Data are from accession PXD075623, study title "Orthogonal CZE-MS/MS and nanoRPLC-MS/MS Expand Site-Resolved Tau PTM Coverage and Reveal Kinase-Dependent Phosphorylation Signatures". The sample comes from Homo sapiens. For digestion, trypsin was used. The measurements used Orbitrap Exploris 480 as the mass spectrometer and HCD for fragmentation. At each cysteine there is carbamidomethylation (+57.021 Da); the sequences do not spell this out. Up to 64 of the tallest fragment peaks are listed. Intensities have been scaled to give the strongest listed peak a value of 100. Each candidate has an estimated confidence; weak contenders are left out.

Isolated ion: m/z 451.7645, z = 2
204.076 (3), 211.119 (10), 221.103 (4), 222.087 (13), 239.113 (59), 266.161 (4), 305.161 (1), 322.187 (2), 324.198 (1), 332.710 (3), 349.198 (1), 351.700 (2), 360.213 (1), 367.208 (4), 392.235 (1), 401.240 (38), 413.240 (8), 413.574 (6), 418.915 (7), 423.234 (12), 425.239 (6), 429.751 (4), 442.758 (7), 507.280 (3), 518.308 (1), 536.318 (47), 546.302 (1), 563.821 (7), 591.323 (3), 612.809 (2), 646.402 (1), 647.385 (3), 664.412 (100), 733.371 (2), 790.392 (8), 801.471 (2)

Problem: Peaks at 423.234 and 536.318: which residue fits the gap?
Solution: For a gap of 113.084, the match is leucine or isoleucine (L/I), with residue mass 113.084.

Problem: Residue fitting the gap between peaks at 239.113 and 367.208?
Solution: The peaks are 128.095 apart, matching lysine (K) with residue mass 128.095.

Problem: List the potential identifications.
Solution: THKLTFR, probability 0.99

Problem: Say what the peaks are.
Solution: 211.119 is a2, 221.103 is b2-H2O, 239.113 is b2, 266.161 is internal HK, 305.161 is y2-NH3, 322.187 is y2, 324.198 is y5-NH3++, 332.710 is y5++, 349.198 is b3-H2O, 367.208 is b3, 392.235 is y6-H2O++, 401.240 is y6++, 423.234 is y3, 442.758 is precursor-H2O++, 518.308 is y4-H2O, 536.318 is y4, 646.402 is y5-H2O, 647.385 is y5-NH3, 664.412 is y5, 801.471 is y6

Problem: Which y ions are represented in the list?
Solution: y2, y3, y4, y5 and y6.